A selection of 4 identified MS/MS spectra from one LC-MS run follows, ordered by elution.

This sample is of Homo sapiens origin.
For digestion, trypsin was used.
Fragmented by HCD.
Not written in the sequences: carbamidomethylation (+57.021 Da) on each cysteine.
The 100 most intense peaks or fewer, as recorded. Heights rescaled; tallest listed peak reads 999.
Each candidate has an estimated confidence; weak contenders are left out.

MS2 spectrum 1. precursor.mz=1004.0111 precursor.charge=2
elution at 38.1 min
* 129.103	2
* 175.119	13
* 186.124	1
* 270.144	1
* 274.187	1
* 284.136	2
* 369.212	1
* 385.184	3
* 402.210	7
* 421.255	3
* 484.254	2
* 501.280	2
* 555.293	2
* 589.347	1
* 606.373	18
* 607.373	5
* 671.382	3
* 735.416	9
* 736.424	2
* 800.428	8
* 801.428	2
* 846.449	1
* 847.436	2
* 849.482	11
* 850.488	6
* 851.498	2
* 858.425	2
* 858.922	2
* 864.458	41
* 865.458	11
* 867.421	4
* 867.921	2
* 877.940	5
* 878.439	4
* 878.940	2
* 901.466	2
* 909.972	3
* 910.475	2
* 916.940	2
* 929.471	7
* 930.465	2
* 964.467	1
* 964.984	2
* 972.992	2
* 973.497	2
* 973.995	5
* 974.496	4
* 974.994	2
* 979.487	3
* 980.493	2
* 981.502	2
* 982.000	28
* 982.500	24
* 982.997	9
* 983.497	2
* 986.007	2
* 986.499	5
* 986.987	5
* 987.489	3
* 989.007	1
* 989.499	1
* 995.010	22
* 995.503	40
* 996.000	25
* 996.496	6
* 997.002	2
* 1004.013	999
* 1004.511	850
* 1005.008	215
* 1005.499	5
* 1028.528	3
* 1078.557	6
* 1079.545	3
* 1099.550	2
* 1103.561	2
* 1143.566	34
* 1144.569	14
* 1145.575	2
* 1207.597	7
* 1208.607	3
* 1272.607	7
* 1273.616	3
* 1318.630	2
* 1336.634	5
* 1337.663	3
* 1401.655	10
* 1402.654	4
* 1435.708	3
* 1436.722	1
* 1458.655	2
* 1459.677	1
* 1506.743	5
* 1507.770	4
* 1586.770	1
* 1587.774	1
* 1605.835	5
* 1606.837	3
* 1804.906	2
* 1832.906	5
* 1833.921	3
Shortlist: {"TSGRVAVEEVDEEGKFVR": 0.99}
Monoisotopic mass: 2006.0069 Da | Intensity explained: 94%
Peaks accounted for:
175.119  y1+
186.124  GK internal
274.187  y2+
385.184  b4-NH3+
402.210  b4+
421.255  y3+
484.254  b5-NH3+
501.280  b5+
555.293  b6-NH3+
589.347  y5-NH3+
606.373  y5+
607.373  y5+ isotope
671.382  b7+
735.416  y6+
736.424  y6+ isotope
800.428  b8+
801.428  b8+ isotope
846.449  y7-H2O+
847.436  y7-NH3+
858.425  b16-H2O++
858.922  b16-H2O++ isotope
864.458  y7+
865.458  y7+ isotope
867.421  b16++
867.921  b16++ isotope
901.466  y16-NH3++
909.972  y16++
910.475  y16++ isotope
929.471  b9+
979.487  y8+
980.493  y8+ isotope
981.502  y8+ 2nd isotope
995.010  p-H2O++
995.503  p-NH3++
996.000  p-NH3++ isotope
996.496  p-NH3++ 2nd isotope
997.002  p-NH3++ 3rd isotope
1004.013  p++
1004.511  p++ isotope
1005.008  p++ 2nd isotope
1028.528  b10+
1078.557  y9+
1143.566  b11+
1144.569  b11+ isotope
1145.575  b11+ 2nd isotope
1207.597  y10+
1208.607  y10+ isotope
1272.607  b12+
1273.616  b12+ isotope
1318.630  y11-H2O+
1336.634  y11+
1401.655  b13+
1402.654  b13+ isotope
1435.708  y12+
1436.722  y12+ isotope
1506.743  y13+
1586.770  b15+
1587.774  b15+ isotope
1804.906  a17+
1832.906  b17+
1833.921  b17+ isotope

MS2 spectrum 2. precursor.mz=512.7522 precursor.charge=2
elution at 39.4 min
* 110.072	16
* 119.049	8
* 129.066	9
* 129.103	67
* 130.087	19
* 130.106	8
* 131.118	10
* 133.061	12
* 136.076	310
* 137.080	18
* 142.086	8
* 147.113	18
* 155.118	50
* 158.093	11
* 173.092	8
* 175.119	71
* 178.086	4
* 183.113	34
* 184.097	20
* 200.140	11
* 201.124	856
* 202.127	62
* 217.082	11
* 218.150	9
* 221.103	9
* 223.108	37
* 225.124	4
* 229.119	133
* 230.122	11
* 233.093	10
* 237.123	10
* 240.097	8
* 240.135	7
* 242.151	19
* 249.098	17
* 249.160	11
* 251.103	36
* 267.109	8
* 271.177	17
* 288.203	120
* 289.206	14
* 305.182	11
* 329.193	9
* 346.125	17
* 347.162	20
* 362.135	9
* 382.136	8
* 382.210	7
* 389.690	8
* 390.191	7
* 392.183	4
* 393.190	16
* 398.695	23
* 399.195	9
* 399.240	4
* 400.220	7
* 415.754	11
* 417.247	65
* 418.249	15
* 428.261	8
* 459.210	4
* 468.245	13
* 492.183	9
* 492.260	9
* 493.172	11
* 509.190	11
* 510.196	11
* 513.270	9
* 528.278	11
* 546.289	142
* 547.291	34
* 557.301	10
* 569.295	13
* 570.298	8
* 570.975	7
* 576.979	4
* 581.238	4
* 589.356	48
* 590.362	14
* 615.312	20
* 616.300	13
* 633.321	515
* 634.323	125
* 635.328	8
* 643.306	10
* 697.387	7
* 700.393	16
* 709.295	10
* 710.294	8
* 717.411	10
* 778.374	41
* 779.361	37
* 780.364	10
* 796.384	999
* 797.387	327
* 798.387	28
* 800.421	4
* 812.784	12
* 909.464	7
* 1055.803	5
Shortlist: {"N(deam)IYSEELR": 0.99}
Monoisotopic mass: 1023.4873 Da | Intensity explained: 85%
Peaks accounted for:
136.076  Imm-Y
137.080  Imm-Y isotope
158.093  y1-NH3+
175.119  y1+
201.124  a2+
202.127  a2+ isotope
217.082  SE internal
223.108  YS-CO internal
229.119  b2+
230.122  b2+ isotope
233.093  YS-H2O internal
251.103  YS internal
271.177  y2-NH3+
288.203  y2+
289.206  y2+ isotope
346.125  SEE internal
389.690  y6-H2O++
390.191  y6-H2O++ isotope
392.183  b3+
398.695  y6++
399.195  y6++ isotope
399.240  y3-H2O+
400.220  y3-NH3+
417.247  y3+
418.249  y3+ isotope
459.210  SEEL internal
509.190  YSEE internal
528.278  y4-H2O+
546.289  y4+
547.291  y4+ isotope
615.312  y5-H2O+
616.300  y5-NH3+
633.321  y5+
634.323  y5+ isotope
635.328  y5+ 2nd isotope
778.374  y6-H2O+
779.361  y6-NH3+
780.364  y6-NH3+ isotope
796.384  y6+
797.387  y6+ isotope
798.387  y6+ 2nd isotope
909.464  y7+

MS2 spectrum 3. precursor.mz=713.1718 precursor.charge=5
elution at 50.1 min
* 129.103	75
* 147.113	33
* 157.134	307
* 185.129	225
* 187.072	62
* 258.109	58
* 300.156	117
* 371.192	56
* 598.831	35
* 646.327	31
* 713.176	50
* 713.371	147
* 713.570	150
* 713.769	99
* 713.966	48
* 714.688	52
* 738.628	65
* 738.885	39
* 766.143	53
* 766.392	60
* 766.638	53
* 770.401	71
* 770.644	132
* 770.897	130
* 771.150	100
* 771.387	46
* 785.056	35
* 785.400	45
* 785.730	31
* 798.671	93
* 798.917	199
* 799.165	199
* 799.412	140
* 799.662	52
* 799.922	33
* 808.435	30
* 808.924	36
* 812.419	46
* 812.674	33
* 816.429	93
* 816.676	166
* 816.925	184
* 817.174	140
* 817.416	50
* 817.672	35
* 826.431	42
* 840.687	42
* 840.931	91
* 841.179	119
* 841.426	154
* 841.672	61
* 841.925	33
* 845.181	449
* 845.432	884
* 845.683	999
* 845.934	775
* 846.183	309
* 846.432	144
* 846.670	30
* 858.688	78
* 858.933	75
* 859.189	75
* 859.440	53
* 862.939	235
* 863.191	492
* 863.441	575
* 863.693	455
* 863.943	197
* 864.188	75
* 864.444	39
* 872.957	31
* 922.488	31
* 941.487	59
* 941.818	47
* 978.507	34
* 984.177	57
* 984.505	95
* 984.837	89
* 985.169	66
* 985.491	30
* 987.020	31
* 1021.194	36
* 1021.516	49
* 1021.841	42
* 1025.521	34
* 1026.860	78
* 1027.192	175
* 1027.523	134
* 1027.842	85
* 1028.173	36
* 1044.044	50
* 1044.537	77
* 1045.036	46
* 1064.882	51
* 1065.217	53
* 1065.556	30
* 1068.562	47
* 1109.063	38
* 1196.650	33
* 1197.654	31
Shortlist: {"LADALQELRAQHEDQVEQYKKELEKTYSAK": 0.99}
Monoisotopic mass: 3560.8111 Da | Intensity explained: 20%
Peaks accounted for:
129.103  y1-H2O+
147.113  y1+
157.134  a2+
185.129  b2+
300.156  b3+
371.192  b4+
598.831  y10++
713.176  p^5
713.371  p^5 isotope
713.570  p^5 2nd isotope
713.769  p^5 3rd isotope
785.056  y19+++
808.435  y13++
826.431  y7+
872.957  y14++
922.488  y15++
984.177  y24+++
984.505  y24+++ isotope
984.837  y24+++ 2nd isotope
985.169  y24+++ 3rd isotope
1026.860  y25+++
1027.192  y25+++ isotope
1027.523  y25+++ 2nd isotope
1044.044  y17++
1044.537  y17++ isotope
1045.036  y17++ 2nd isotope
1068.562  y9+
1196.650  y10+
1197.654  y10+ isotope

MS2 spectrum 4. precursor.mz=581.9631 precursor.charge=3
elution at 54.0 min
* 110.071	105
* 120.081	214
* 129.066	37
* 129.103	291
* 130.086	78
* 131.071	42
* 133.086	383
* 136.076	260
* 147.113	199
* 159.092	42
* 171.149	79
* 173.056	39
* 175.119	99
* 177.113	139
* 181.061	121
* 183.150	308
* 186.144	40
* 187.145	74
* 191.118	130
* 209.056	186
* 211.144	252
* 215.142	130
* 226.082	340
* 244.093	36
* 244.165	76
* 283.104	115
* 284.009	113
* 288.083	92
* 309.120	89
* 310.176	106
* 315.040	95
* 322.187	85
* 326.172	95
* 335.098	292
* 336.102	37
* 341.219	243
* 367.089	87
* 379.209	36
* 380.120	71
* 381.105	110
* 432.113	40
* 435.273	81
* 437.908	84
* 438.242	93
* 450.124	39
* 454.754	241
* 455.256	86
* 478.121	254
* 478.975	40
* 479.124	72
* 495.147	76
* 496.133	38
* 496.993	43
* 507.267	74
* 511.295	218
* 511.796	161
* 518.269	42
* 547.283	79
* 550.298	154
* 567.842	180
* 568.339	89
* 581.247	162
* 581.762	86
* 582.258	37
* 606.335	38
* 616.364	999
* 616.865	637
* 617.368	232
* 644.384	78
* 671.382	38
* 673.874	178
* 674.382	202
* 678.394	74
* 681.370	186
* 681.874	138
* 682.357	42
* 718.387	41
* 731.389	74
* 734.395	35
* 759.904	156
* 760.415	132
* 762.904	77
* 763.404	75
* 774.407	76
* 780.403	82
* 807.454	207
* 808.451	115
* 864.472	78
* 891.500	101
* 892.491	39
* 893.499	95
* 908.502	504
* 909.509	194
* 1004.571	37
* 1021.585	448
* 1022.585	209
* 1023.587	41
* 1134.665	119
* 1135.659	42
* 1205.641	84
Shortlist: {"(pyro)-QNGDDPLLTYRFPPK": 0.99}
Monoisotopic mass: 1742.8628 Da | Intensity explained: 62%
Peaks accounted for:
120.081  Imm-F
129.103  y1-H2O+
130.086  y1-NH3+
136.076  Imm-Y
147.113  y1+
173.056  GD internal
183.150  PL-CO internal
209.056  b2-NH3+
211.144  PL internal
226.082  b2+
244.165  y2+
283.104  b3+
288.083  GDD internal
326.172  DPL internal
341.219  y3+
380.120  b4-H2O+
381.105  b4-NH3+
454.754  y7++
455.256  y7++ isotope
495.147  b5-H2O+
496.133  b5-NH3+
511.295  y8++
511.796  y8++ isotope
567.842  y9++
568.339  y9++ isotope
616.364  y10++
616.865  y10++ isotope
617.368  y10++ 2nd isotope
644.384  y5+
673.874  y11++
674.382  y11++ isotope
731.389  y12++
759.904  y13++
807.454  y6+
808.451  y6+ isotope
908.502  y7+
909.509  y7+ isotope
1004.571  y8-NH3+
1021.585  y8+
1022.585  y8+ isotope
1023.587  y8+ 2nd isotope
1134.665  y9+
1135.659  y9+ isotope